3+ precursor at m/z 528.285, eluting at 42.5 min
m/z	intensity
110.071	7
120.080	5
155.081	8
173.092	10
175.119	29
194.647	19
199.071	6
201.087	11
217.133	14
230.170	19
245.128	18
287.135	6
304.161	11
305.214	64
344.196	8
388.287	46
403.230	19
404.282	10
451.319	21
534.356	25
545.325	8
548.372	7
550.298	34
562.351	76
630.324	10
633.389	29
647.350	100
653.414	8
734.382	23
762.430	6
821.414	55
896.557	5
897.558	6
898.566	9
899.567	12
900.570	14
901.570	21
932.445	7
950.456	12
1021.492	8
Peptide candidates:
1. K(tmtpro)EAESSPFVER - fairly high, 90%
2. (tmtpro)-KEAESSPFVER - very low, 10%
PTMs: a TMTpro tag on K1
Monoisotopic mass: 1581.8323 Da
Matched intensity: 73%
Bond coverage: 9 of 10
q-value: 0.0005
Protein's organism: Mus musculus
Measured neutral mass: 1581.833 Da
Labelled peaks for the leading candidate: 647.350 -> y5 | 562.351 -> b2 | 305.214 -> tag ion | 821.414 -> y7 | 550.298 -> y4 | 175.119 -> y1 | 633.389 -> b3 | 534.356 -> a2 | 734.382 -> y6 | 403.230 -> y3 | 245.128 -> internal PF | 217.133 -> internal PF-CO | 950.456 -> y8 | 201.087 -> internal EA | 304.161 -> y2 | 173.092 -> internal EA-CO | 630.324 -> y5-NH3 | 1021.492 -> y9 | 545.325 -> b2-NH3 | 344.196 -> internal PFV | 932.445 -> y8-H2O | 762.430 -> b4 | 287.135 -> y2-NH3 | 120.080 -> immonium F

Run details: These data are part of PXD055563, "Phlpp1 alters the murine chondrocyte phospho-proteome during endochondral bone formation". Organism of origin: Mus musculus. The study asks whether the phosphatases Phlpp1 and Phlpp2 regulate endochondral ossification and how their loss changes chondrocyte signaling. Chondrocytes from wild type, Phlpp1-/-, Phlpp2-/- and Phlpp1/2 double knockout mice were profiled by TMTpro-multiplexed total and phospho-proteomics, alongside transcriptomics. Recorded for this sample: material: chondrocytes; extract: total protein (unenriched); fraction: 12. enzyme=trypsin. The instrument was Orbitrap Fusion Lumos.